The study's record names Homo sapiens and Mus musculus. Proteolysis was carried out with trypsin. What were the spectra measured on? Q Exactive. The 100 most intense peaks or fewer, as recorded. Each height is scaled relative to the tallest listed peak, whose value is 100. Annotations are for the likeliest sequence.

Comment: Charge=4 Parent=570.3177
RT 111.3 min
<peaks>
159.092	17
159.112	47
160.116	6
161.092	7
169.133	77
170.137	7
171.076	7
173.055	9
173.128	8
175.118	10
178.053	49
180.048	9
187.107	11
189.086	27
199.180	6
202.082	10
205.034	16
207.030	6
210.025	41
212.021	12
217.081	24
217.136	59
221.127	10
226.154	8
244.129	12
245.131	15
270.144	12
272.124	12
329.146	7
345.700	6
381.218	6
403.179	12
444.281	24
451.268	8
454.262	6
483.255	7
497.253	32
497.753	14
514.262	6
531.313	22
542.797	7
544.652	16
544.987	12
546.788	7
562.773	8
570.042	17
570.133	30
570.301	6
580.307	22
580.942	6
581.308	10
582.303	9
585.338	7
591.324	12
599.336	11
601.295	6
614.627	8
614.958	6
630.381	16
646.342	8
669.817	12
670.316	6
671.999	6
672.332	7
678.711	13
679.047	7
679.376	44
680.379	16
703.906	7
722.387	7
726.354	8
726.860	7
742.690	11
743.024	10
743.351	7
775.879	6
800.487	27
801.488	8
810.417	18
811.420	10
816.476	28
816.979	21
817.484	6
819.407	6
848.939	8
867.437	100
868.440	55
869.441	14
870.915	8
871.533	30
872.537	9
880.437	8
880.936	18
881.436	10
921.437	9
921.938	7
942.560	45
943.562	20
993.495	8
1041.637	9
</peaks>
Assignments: a(2) (217.136), y(10) (942.560), y(16)++ (816.476), y(8) (800.487), y(4) (444.281), y(5) (531.313), y(16)++ isotope (816.979), y(10) isotope (943.562), y(6) (630.381), y(16)+++ (544.652), b(2) (245.131), y(20)+++ (678.711), int SPS (272.124), y(16)+++ isotope (544.987), int STVD (403.179), int PKLN(+0.98)H (591.324), y(11) (1041.637), y(8) isotope (801.488), b(7)-H2O (726.354), y(21)+++ (722.387), y(20)+++ isotope (679.047), y(14)++ (703.906), int DPKL (454.262), y(16)++ 2nd isotope (817.484)
Possible identities:
  LMSTVDPKLN(+0.98)HVAAGLVSPSLK | 0.90
Modified residues: deamidation on N10
Monoisotopic mass: 2277.2403 Da
Bonds covered: 10 of 21
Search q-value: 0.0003
Precursor neutral mass: 2277.242 Da